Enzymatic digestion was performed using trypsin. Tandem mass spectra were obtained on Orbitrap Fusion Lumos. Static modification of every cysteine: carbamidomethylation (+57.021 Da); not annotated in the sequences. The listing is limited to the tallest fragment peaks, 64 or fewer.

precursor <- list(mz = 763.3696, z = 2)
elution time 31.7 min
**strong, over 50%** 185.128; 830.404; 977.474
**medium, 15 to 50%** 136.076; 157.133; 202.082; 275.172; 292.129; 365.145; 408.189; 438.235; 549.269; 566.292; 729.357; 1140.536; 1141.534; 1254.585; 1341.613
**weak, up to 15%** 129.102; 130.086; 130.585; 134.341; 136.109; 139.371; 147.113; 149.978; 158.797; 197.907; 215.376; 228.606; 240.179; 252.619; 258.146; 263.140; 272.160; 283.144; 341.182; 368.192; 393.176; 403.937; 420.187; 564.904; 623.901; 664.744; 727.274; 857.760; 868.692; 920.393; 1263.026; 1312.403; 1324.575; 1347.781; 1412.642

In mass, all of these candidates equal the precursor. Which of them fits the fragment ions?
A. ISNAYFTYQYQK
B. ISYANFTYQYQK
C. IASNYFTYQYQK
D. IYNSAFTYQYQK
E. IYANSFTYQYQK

C
Ion matches (b and y): 10 for A, 9 for B, 14 for C, 9 for D and 9 for E.

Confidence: 99%
Matched peaks:
- 129.102: y1-H2O
- 130.086: y1-NH3
- 136.076: Imm-Y
- 147.113: y1
- 157.133: a2
- 185.128: b2
- 202.082: int(SN)
- 258.146: y2-NH3
- 272.160: b3
- 275.172: y2
- 292.129: int(YQ)
- 365.145: int(SNY)
- 368.192: b4-H2O
- 393.176: int(TYQ)
- 420.187: int(QYQ)
- 438.235: y3
- 549.269: b5
- 566.292: y4
- 729.357: y5
- 830.404: y6
- 977.474: y7
- 1140.536: y8
- 1141.534: y8+i
- 1254.585: y9
- 1324.575: y10-NH3
- 1341.613: y10
- 1412.642: y11